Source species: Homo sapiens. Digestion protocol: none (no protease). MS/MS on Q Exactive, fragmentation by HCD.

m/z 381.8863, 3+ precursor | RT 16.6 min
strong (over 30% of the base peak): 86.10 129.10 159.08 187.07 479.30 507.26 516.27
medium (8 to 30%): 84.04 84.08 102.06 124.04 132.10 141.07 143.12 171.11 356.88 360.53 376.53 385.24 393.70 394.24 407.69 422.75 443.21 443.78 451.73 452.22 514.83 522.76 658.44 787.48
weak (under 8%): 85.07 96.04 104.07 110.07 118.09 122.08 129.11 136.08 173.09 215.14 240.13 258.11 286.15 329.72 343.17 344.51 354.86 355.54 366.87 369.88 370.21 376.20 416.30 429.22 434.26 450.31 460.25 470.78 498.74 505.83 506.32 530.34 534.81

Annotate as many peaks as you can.
y1 +L at 132.10, y3 +KR at 416.30, y4 +N at 530.34, y5 +K at 658.44, y5++ at 329.72, y6 +E at 787.48, y6++ at 394.24, y7++ +V at 443.78, y8++ +A at 479.30, b2 +GE at 187.07, b3 +A at 258.11, y6-H2O++ at 385.24, y8-NH3++ at 470.78, y9-H2O++ at 534.81, a2 at 159.08, internal-AV-CO at 143.12, internal-AV at 171.11, imm. E-H2O at 84.04, imm. K-NH3 at 84.08, imm. L/I at 86.10, imm. E at 102.06, imm. R at 129.11

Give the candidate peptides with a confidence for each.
{"GEAVEKNKRL": 0.99}

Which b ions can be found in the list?
b2 and b3.

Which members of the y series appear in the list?
y1, y3, y4, y5, y6, y7 and y8.

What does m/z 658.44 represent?
Peak at m/z 658.44, assigned y5: the last 5 residues (KNKRL), charge 1+.